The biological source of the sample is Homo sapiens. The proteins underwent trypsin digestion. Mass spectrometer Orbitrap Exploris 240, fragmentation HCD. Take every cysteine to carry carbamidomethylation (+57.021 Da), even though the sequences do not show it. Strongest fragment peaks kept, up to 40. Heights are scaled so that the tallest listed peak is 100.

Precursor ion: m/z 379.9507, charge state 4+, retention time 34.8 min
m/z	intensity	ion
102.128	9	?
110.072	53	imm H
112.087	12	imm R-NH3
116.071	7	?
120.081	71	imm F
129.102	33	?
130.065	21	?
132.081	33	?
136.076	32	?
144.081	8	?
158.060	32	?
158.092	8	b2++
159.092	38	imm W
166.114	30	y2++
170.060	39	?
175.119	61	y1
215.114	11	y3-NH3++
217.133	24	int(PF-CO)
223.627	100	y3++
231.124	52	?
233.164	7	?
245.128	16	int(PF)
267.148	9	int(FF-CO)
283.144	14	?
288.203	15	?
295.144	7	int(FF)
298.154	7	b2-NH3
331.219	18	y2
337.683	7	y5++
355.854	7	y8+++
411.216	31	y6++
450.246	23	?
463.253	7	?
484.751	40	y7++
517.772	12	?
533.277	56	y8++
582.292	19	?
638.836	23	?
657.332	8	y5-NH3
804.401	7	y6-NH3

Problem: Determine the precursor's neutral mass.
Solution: 1515.774 Da. Working: subtract the proton mass 1.00728 from the m/z, then multiply by 4.

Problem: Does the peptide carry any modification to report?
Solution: No, none.

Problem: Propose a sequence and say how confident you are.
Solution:
* WKHPFFLDDRR | 99%

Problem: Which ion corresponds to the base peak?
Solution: That peak, m/z 223.627, is y3++: the last 3 residues (DRR), charge 2+.

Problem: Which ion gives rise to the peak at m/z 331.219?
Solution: The identity of the m/z 331.219 peak is y2: the last 2 residues (RR), charge 1+.

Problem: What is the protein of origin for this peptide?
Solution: Acid ceramidase (ASAH1, Q13510), residues 324 to 334.

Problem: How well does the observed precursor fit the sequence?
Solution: The calculated m/z comes out at 379.9507, for an error of +0.1 ppm.